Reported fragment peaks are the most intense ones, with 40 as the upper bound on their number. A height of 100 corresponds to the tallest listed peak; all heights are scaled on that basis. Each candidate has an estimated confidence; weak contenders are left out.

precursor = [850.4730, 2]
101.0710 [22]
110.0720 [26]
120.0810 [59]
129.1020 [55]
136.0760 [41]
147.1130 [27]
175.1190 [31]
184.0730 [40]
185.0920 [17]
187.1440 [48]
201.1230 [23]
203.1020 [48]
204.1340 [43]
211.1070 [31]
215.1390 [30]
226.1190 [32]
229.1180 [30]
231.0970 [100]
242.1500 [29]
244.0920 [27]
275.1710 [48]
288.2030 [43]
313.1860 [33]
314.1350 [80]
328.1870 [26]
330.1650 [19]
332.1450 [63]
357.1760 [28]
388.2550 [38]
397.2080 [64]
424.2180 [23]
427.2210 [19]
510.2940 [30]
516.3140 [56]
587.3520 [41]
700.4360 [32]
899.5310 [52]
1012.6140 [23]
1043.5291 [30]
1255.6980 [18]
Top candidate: TETIDQLAQLAGALAGK
Reliability: 0.90
Close rivals: -
Modified residues: none; Matched intensity: 68%; Bonds covered: 12 of 16; From protein: Protein transport protein sec31 (sec31, Q873A1); Position in protein: 1202-1218; Observed mass: 1698.931 Da; Residues whose order the peaks leave open: T1-E2, D5-Q6, A8-Q9, G12-A13
What each peak is:
- 147.11: y1+
- 204.13: y2+
- 275.17: y3+
- 388.26: y4+
- 516.31: y6+
- 587.35: y7+
- 700.44: y8+
- 899.53: y10+
- 1012.61: y11+
- 1255.70: y13+
- 231.10: b2+
- 332.15: b3+
- 129.10: y1-H2O+
- 314.14: b3-H2O+
- 427.22: b4-H2O+
- 203.10: a2+
- 187.14: TI-CO internal
- 201.12: ID-CO internal
- 215.14: TI internal
- 229.12: ID internal
- 242.15: QL internal
- 244.09: DQ internal
- 313.19: QLA internal
- 330.17: TID internal
- 357.18: IDQ internal
- 101.07: imm. Q

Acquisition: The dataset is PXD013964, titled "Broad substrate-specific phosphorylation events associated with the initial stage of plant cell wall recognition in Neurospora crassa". The sample was sourced from Neurospora crassa. Sample details: strain: FGSC 2489; genotype: wild type; medium: Vogel's salts, pre-grown on 2% sucrose; treatment: glucomannodextrins; dose: 2 mM; time: 2 minute. The protease used was trypsin. Run on Q Exactive.